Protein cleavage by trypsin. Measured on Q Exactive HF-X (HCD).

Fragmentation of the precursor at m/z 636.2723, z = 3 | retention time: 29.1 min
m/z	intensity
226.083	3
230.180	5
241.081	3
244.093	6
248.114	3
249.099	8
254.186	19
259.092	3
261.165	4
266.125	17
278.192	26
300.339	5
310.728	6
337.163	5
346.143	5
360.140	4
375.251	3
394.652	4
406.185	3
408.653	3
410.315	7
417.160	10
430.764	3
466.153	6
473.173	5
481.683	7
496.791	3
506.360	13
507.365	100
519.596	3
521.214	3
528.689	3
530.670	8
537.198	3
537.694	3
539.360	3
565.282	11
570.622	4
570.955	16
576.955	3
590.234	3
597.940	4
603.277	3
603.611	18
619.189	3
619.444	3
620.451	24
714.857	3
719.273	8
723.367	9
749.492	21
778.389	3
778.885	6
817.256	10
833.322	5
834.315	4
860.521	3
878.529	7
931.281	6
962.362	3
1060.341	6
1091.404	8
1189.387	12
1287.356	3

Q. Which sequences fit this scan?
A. HQAS[Phospho]DS[Phospho]ENEELPK[Label:2H(4)]PR[Label:13C(6)]
Probability correct: 0.99

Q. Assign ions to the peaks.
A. 226.083 = internal-EN-H2O | 230.180 = internal-PK[Label:2H(4)] | 241.081 = internal-EE-H2O | 244.093 = internal-EN | 248.114 = b2-H2O | 249.099 = b2-NH3 | 254.186 = y4++ | 259.092 = internal-EE | 261.165 = y2-NH3 | 266.125 = b2 | 278.192 = y2 | 310.728 = y5++ | 337.163 = b3 | 375.251 = y6++ | 406.185 = b4-H3PO4 | 410.315 = y3 | 430.764 = y7-H2O++ | 466.153 = b8-H3PO4++ | 496.791 = y8++ | 507.365 = y4 | 521.214 = b5-H3PO4 | 530.670 = b9-H3PO4++ | 603.611 = prec-H3PO4+++ | 619.189 = b5 | 620.451 = y5 | 749.492 = y6 | 817.256 = b7-H3PO4 | 860.521 = y7-H2O | 878.529 = y7 | 1060.341 = b9-H3PO4 | 1189.387 = b10-H3PO4 | 1287.356 = b10

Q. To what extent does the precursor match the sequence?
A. The calculated m/z equals 636.2708; accordingly, the error equals +2.4 ppm.

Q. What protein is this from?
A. Protein IWS1 homolog (IWS1, Q96ST2), residues 232 to 246.

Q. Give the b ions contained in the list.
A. b2, b3, b5 and b10.

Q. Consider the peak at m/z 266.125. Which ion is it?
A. m/z 266.125 represents b2, namely the first 2 residues (HQ), charge 1+.